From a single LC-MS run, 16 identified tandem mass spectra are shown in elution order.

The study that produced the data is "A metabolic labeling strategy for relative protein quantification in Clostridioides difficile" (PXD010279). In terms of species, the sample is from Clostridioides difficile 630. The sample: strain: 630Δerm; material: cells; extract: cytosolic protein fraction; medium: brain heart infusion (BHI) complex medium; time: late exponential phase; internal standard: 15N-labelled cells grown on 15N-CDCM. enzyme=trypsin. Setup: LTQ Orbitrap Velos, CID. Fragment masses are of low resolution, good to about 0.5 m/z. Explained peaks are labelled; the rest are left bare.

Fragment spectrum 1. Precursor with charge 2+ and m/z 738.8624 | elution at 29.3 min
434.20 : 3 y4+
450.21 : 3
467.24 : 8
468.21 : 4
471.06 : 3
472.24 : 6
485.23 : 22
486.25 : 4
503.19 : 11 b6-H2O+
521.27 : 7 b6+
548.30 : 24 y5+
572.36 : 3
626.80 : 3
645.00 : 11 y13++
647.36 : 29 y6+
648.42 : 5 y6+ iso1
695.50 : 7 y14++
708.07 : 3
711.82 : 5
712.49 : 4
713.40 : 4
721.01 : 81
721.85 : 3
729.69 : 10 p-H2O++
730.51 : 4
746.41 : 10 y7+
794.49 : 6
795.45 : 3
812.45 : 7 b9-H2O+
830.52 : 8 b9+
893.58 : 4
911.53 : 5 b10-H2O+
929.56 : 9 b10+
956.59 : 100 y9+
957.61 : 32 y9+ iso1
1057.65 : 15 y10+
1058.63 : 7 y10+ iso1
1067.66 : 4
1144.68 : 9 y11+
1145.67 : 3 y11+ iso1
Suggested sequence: STGSSTPIVVNDDGK (confidence 99%)
Calculated mass: 1475.7104 Da
Matched intensity: 64%
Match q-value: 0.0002
Stretches of unproven order: G3-S4, P7-I8, D12-K15

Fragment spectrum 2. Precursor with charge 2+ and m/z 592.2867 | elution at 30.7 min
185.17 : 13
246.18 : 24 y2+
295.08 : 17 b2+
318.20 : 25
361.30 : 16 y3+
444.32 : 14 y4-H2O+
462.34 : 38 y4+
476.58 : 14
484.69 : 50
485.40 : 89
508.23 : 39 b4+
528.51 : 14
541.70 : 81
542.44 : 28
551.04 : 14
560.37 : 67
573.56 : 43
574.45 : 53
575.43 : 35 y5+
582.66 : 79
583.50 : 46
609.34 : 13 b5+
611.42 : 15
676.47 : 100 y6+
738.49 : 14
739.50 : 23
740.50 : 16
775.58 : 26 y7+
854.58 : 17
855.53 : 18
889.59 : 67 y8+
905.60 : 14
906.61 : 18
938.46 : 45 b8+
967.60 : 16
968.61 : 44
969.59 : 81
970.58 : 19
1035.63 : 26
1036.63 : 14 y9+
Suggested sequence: M[Oxidation]M[Oxidation]NVTLTDVK (confidence 99%)
Calculated mass: 1182.5624 Da
Matched intensity: 32%
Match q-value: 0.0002
Stretches of unproven order: V9-K10

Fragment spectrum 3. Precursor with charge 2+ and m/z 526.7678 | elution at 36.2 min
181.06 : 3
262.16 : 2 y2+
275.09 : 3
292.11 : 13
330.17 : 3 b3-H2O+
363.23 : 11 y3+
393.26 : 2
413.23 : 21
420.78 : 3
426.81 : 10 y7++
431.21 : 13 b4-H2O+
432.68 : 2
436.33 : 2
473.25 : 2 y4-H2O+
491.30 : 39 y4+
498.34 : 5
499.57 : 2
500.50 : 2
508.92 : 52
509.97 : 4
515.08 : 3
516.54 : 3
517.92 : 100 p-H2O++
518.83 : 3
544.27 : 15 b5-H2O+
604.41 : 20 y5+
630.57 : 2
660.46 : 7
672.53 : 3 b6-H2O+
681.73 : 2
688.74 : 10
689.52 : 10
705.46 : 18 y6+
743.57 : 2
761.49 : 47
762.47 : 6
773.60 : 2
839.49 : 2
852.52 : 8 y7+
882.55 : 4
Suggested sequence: EAFTIQTDK (confidence 99%)
Calculated mass: 1051.5186 Da
Matched intensity: 53%
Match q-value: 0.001
Stretches of unproven order: E1-A2, D8-K9

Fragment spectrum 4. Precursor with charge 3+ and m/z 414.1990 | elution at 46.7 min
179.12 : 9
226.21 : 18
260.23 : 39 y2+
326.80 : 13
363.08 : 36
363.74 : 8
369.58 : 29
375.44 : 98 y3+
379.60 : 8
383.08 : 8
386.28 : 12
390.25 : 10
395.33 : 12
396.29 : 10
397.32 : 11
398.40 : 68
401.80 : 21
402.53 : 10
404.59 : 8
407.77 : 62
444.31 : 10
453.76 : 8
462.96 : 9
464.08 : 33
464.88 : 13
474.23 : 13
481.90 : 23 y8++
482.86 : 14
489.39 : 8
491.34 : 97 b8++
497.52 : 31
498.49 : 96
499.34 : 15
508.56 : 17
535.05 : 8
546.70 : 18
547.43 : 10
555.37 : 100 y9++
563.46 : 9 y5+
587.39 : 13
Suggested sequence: MFRNEGMDLK (confidence 99%)
Calculated mass: 1239.5740 Da
Matched intensity: 35%
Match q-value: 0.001
Stretches of unproven order: R3-E5, G6-M7, L9-K10

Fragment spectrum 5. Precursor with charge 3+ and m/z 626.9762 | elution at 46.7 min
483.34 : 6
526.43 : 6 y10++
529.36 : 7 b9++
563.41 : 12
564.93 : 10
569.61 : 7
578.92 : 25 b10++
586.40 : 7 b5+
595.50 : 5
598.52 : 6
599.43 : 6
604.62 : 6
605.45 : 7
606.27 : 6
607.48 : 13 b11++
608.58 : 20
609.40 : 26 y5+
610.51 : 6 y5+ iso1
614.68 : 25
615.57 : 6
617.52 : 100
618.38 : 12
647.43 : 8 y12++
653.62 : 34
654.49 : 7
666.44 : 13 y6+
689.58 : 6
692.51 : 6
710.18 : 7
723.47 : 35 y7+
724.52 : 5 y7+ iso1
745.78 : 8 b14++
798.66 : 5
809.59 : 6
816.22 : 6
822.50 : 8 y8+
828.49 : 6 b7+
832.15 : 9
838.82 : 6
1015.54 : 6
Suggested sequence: NKDIDEITQVGGGYNQK (confidence 90%)
Calculated mass: 1877.9119 Da
Matched intensity: 34%
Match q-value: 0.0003
Stretches of unproven order: N1-D5, E6-I7, T8-Q9, G13-Y14, N15-K17

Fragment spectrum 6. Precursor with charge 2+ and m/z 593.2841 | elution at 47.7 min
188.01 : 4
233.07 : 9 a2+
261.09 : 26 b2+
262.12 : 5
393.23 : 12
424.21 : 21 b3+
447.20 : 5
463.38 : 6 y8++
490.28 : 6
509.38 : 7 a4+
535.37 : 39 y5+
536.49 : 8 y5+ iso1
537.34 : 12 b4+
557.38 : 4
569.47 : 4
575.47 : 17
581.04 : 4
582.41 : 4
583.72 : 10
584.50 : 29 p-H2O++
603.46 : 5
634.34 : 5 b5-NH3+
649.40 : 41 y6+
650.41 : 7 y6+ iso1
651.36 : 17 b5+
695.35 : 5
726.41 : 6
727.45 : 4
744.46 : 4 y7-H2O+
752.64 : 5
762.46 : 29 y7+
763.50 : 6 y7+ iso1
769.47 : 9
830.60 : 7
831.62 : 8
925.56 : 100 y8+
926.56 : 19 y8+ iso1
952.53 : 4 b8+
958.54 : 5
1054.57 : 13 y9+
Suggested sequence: MEYLNPGFSK (confidence 99%)
Calculated mass: 1184.5536 Da
Matched intensity: 76%
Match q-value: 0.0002
Stretches of unproven order: P6-F8, S9-K10

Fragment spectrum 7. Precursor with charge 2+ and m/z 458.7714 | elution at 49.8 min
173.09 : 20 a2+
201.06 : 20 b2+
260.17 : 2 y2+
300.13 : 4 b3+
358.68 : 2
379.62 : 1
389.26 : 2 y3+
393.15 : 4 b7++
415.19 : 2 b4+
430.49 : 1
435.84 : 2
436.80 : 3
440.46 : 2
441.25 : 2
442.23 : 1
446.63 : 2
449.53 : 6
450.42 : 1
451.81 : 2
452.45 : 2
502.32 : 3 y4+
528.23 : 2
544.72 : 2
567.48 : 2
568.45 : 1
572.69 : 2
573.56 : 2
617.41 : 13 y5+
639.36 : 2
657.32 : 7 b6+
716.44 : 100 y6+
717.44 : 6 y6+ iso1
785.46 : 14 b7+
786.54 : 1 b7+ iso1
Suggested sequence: TVVDLEKI (confidence 99%)
Calculated mass: 915.5277 Da
Matched intensity: 84%
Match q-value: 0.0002
Stretches of unproven order: T1-V2

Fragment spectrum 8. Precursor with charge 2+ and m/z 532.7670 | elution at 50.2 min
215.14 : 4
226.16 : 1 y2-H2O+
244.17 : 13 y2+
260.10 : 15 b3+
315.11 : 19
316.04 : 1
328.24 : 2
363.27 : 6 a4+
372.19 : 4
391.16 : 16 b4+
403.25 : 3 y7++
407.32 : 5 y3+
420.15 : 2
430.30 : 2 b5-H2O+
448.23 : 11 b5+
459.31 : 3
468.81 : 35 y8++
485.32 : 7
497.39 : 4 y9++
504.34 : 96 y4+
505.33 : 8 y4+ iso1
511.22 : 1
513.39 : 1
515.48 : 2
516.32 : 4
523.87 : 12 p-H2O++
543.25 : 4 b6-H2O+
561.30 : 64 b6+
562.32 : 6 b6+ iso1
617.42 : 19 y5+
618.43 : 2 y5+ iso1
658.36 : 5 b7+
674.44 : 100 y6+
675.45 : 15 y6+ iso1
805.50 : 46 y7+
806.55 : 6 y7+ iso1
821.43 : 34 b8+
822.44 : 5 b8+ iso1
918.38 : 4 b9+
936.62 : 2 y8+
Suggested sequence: AGMMGIPYPK (confidence 99%)
Calculated mass: 1063.5195 Da
Matched intensity: 92%
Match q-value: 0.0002
Stretches of unproven order: none

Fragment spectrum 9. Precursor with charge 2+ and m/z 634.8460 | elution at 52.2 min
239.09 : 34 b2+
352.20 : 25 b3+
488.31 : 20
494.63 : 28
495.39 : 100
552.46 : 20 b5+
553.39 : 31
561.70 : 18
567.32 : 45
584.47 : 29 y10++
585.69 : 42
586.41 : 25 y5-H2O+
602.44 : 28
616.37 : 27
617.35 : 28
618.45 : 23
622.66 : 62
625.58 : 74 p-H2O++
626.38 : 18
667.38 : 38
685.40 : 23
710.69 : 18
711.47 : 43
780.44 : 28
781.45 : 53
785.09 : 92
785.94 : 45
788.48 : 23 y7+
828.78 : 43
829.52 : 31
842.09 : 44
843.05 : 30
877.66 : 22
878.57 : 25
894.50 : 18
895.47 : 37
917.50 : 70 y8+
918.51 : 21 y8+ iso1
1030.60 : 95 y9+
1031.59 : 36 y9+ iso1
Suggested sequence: THIEAIENTLK (confidence 99%)
Calculated mass: 1267.6772 Da
Matched intensity: 30%
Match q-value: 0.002
Stretches of unproven order: I6-K11

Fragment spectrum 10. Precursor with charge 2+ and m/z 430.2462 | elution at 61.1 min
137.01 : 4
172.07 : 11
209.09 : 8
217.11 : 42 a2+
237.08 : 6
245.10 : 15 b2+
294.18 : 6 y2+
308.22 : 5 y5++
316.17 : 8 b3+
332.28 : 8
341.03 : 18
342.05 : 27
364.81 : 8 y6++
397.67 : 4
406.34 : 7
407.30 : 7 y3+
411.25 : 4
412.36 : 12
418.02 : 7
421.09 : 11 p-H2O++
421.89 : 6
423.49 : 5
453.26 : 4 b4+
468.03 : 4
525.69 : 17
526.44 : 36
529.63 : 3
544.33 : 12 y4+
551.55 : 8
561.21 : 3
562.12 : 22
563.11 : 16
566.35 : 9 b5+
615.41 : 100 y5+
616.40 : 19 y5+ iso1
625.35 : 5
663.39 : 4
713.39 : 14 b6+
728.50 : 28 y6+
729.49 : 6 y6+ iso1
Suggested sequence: MLAHLFK (confidence 99%)
Calculated mass: 858.4786 Da
Matched intensity: 54%
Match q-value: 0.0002
Stretches of unproven order: none

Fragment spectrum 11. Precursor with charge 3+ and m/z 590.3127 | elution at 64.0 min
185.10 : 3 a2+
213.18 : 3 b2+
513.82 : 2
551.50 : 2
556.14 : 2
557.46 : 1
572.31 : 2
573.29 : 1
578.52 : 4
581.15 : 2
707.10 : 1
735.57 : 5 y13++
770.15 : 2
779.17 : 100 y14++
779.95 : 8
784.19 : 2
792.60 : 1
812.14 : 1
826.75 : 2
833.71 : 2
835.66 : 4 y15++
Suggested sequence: VISGSDFTGLDKNFIR (confidence 90%)
Calculated mass: 1767.9155 Da
Matched intensity: 76%
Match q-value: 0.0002
Stretches of unproven order: G4-R16

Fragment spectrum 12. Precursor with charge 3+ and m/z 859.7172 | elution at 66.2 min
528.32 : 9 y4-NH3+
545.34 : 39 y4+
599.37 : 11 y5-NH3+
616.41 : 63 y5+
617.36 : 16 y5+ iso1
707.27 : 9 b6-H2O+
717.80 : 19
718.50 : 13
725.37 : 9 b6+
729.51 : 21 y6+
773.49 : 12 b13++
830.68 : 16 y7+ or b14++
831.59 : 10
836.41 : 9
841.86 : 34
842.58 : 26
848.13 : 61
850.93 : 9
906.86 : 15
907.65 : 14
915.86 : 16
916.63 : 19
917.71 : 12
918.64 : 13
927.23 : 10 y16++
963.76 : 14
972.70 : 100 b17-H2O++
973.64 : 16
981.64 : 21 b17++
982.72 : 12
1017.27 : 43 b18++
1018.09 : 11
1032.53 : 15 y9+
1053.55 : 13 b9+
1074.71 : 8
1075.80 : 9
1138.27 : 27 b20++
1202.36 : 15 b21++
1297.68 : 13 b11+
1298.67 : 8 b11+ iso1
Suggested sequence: EYGM[Oxidation]VESQIDEFTDSTIANQQR (confidence 90%)
Calculated mass: 2576.1337 Da
Matched intensity: 58%
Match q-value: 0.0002
Stretches of unproven order: E1-E6, S7-I9, D10-E11, F12-T13, D14-T16, N19-Q20

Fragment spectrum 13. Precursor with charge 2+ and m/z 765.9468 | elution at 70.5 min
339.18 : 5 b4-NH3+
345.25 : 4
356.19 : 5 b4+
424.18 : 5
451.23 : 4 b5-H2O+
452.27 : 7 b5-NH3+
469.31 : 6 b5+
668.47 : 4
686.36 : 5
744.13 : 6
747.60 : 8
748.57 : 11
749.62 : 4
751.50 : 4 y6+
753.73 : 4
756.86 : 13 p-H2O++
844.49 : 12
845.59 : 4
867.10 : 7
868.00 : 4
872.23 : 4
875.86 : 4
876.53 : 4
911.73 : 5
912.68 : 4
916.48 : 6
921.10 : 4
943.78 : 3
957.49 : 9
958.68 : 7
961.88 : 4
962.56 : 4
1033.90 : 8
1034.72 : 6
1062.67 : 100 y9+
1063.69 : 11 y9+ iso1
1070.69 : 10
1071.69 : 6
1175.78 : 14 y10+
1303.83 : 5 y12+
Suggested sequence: LNGALPTIQYLISK (confidence 90%)
Calculated mass: 1529.8817 Da
Matched intensity: 52%
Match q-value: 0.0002
Stretches of unproven order: L1-N2, G3-A4, P6-I8, Q9-K14

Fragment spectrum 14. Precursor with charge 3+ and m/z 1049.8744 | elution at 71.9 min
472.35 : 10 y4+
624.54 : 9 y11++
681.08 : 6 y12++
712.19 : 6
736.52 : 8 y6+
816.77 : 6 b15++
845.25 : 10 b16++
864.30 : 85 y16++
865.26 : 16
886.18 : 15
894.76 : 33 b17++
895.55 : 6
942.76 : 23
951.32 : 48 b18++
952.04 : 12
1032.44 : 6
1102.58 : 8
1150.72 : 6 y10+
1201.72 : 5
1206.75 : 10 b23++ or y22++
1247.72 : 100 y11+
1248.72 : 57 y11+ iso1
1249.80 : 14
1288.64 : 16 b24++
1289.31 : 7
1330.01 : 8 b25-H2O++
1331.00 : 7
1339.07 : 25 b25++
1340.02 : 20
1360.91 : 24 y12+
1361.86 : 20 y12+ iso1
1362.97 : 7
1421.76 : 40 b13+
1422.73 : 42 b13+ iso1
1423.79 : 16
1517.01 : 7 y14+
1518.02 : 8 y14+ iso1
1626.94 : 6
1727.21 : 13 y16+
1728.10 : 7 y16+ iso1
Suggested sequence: GYVSAEENKTENVPIGVLPVDSIYTPVEK (confidence 90%)
Calculated mass: 3146.6023 Da
Matched intensity: 77%
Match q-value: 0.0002
Stretches of unproven order: G1-V13, P14-I15, V20-I23, P26-K29

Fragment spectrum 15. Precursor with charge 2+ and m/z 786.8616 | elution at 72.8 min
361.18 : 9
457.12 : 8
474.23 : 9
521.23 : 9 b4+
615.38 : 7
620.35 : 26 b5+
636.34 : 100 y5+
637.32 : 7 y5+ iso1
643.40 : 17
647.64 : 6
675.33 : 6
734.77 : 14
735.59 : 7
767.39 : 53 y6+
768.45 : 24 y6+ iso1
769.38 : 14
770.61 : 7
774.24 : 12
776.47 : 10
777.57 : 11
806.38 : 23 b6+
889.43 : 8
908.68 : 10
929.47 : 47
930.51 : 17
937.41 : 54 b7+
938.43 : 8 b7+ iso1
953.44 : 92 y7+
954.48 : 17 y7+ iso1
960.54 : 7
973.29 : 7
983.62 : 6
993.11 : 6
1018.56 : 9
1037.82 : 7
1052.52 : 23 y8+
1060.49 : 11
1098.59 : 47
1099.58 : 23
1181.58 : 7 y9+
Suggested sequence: YDLEVWMPSYNR (confidence 99%)
Calculated mass: 1571.7079 Da
Matched intensity: 56%
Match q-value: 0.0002
Stretches of unproven order: Y1-L3, P8-R12

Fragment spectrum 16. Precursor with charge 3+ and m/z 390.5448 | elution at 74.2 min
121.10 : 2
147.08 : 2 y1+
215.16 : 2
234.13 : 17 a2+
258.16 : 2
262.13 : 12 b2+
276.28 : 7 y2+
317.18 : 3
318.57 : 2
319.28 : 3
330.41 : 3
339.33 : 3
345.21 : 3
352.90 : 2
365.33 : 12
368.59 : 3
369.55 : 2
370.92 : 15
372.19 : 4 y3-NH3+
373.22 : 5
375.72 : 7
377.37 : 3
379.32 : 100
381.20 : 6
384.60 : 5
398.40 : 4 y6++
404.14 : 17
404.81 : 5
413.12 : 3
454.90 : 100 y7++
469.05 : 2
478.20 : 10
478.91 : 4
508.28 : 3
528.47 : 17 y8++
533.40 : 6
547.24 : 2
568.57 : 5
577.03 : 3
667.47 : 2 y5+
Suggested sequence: NFLKDYLEK (confidence 99%)
Calculated mass: 1168.6128 Da
Matched intensity: 41%
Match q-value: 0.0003
Stretches of unproven order: D5-L7